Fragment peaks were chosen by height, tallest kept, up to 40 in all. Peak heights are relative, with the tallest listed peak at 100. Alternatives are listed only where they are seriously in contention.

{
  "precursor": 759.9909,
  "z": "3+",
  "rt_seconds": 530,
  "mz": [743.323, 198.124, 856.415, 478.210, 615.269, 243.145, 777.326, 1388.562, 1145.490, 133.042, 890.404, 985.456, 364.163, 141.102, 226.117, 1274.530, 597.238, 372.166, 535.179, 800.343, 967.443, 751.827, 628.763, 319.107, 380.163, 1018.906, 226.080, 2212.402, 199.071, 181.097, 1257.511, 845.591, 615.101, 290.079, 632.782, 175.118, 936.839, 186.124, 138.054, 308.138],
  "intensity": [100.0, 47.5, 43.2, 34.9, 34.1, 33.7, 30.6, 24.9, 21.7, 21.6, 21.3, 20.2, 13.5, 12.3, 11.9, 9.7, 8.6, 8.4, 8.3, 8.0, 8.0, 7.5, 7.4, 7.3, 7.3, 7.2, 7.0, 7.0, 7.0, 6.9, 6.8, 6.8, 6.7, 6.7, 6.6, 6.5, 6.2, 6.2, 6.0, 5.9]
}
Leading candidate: (cam)-GKTGC(cam)TDINEC(cam)EIGAHNC(cam)GK
Probability: 0.65
Close rivals: GK(cam)TGC(cam)TDINEC(cam)EIGAHNC(cam)GK (0.05)
The fragments leave the site open.
Peaks accounted for (top candidate): 133.042 imm C(cam), 186.124 y(2)-18, 226.117 b(2)-17, 243.145 b(2), 290.079 internal EC(cam), 308.138 y(5)^2, 319.107 internal TGC(cam), 364.163 y(3), 372.166 y(7)^2, 380.163 b(7)-18^2, 478.210 y(4), 615.269 y(5), 628.763 y(11)-18^2, 743.323 y(7), 777.326 b(7), 800.343 y(14)-17^2, 856.415 y(8), 890.404 b(8), 967.443 y(9)-18, 985.456 y(9), 1145.490 y(10), 1257.511 y(11)-17, 1274.530 y(11), 1388.562 y(12)

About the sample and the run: The sample comes from Homo sapiens. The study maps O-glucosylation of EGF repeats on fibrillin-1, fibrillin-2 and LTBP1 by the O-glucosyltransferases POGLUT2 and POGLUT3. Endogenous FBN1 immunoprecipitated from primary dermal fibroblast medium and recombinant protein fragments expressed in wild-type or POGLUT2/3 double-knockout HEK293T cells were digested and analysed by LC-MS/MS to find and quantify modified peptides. Sample conditions: strain: HEK293T; material: recombinant protein purified from conditioned medium; genotype: wild type; protein: FBN1 N-terminal fragment. The proteins had been digested by trypsin. Instrument: Q Exactive; fragmentation: HCD.